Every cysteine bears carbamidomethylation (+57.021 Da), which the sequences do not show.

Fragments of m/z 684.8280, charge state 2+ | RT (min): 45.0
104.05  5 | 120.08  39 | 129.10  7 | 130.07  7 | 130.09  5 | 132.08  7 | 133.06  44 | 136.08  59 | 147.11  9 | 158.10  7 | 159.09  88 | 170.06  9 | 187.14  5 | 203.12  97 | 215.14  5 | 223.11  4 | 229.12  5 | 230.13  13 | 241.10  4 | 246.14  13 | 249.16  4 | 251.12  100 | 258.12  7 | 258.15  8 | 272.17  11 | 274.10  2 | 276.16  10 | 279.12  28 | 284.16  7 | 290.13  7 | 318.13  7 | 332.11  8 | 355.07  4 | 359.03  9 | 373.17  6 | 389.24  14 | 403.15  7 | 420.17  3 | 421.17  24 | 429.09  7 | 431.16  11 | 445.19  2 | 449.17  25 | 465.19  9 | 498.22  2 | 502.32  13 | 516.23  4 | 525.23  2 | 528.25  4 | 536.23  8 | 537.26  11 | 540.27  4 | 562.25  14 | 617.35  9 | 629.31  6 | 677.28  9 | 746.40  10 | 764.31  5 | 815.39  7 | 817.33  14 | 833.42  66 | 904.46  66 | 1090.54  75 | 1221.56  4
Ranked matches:
1. FMWASEDLLEK 0.99
Calculated monoisotopic mass: 1367.6431 Da; Error: -1.2 ppm; Explained intensity: 58%; Backbone bonds with an ion: 10 of 10; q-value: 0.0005; Precursor neutral mass: 1367.641 Da; Residues the ladder does not order: none
Annotated peaks:
104.05  5 (imm M) | 120.08  39 (imm F) | 129.10  7 (y1-H2O) | 130.07  7 (n/a) | 130.09  5 (y1-NH3) | 132.08  7 (n/a) | 133.06  44 (n/a) | 136.08  59 (n/a) | 147.11  9 (y1) | 158.10  7 (n/a) | 159.09  88 (imm W) | 170.06  9 (n/a) | 187.14  5 (n/a) | 203.12  97 (n/a) | 215.14  5 (n/a) | 223.11  4 (n/a) | 229.12  5 (internal DL) | 230.13  13 (internal WA-CO) | 241.10  4 (n/a) | 246.14  13 (n/a) | 249.16  4 (n/a) | 251.12  100 (a2) | 258.12  7 (internal WA) | 258.15  8 (y2-H2O) | 272.17  11 (n/a) | 274.10  2 (n/a) | 276.16  10 (y2) | 279.12  28 (b2) | 284.16  7 (n/a) | 290.13  7 (internal MW-CO) | 318.13  7 (internal MW) | 332.11  8 (internal SED) | 355.07  4 (n/a) | 359.03  9 (n/a) | 373.17  6 (n/a) | 389.24  14 (y3) | 403.15  7 (n/a) | 420.17  3 (n/a) | 421.17  24 (n/a) | 429.09  7 (n/a) | 431.16  11 (n/a) | 445.19  2 (internal SEDL) | 449.17  25 (n/a) | 465.19  9 (b3) | 498.22  2 (n/a) | 502.32  13 (y4) | 516.23  4 (n/a) | 525.23  2 (n/a) | 528.25  4 (n/a) | 536.23  8 (b4) | 537.26  11 (y9-NH3^2) | 540.27  4 (n/a) | 562.25  14 (n/a) | 617.35  9 (y5) | 629.31  6 (n/a) | 677.28  9 (n/a) | 746.40  10 (y6) | 764.31  5 (n/a) | 815.39  7 (n/a) | 817.33  14 (n/a) | 833.42  66 (y7) | 904.46  66 (y8) | 1090.54  75 (y9) | 1221.56  4 (y10)

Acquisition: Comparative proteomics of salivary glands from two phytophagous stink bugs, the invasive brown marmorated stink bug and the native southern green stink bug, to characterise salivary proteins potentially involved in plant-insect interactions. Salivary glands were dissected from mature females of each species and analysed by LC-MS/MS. Salivary glands of four mature females per species dissected, sonicated in extraction buffer, centrifuged; reduced, alkylated, 2D Clean-Up Kit, in-solution trypsin digestion; nanoLC-ESI Q Exactive Plus, positive mode. Conditions of this sample: material: salivary glands (mature females); extract: soluble protein, trypsin digest. Digest: trypsin. Note that the instrument was Q Exactive Plus.